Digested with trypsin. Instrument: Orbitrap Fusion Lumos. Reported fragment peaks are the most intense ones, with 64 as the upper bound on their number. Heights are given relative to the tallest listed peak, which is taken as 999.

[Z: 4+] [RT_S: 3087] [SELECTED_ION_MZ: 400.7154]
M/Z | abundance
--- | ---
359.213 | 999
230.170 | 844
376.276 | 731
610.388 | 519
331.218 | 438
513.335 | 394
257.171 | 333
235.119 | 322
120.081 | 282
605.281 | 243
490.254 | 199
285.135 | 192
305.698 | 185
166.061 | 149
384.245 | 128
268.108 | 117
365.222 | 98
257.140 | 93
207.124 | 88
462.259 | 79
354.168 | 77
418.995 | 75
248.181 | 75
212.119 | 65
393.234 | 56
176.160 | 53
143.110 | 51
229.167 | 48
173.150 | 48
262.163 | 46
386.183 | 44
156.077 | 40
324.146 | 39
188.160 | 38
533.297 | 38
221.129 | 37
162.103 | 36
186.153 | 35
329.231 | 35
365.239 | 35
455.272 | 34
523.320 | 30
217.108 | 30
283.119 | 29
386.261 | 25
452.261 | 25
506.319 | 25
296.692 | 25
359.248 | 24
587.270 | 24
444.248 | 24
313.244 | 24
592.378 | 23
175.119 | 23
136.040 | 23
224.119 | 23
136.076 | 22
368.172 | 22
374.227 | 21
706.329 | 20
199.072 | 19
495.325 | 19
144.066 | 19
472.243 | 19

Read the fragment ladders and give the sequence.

Neutral mass 1598.832 Da (precursor m/z 400.7154, 4+).

From the C-terminus, the y series, with water plus one proton (19.018) as its origin:
y1 376.276: +357.258 = K(+229.16)
y2 513.335: +137.059 = H
y3 610.388: +97.053 = P
Going from the last y ion to the whole peptide (MH+): 989.45 = a stretch of undetermined residues

The b series is read from the N-terminus and starts from a proton (1.007):
b1 359.213: +358.206 = E with the terminal +229.16
b2 490.254: +131.041 = M
b3 605.281: +115.027 = D
b4 706.329: +101.048 = T

From b 706.329, y 610.388 and the neutral mass: 284.13 = possibly F + H

Combined: (tmt)-EMDT<284.13>PHK(tmt). These steps give only the mass of each gap.

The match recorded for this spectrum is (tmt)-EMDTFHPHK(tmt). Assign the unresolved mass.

FH accounts for the 284.13 gap (calc. 284.127).
Peptide mass: 1598.828 Da (calculated).

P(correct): 0.99
Identified fragments: 376.276 is y1 | 513.335 is y2 | 257.171 is y2(2+) | 610.388 is y3 | 305.698 is y3(2+) | 374.227 is y4(2+) | 359.213 is b1 | 490.254 is b2 | 605.281 is b3 | 706.329 is b4 | 359.248 is y1-NH3 | 495.325 is y2-H2O | 592.378 is y3-H2O | 472.243 is b2-H2O | 587.270 is b3-H2O | 331.218 is a1 | 462.259 is a2 | 207.124 is internal HP-CO | 235.119 is internal HP | 257.140 is internal FH-CO | 285.135 is internal FH | 368.172 is internal TFH-H2O | 386.183 is internal TFH | 120.081 is imm(F) | 230.170 is cleaved tag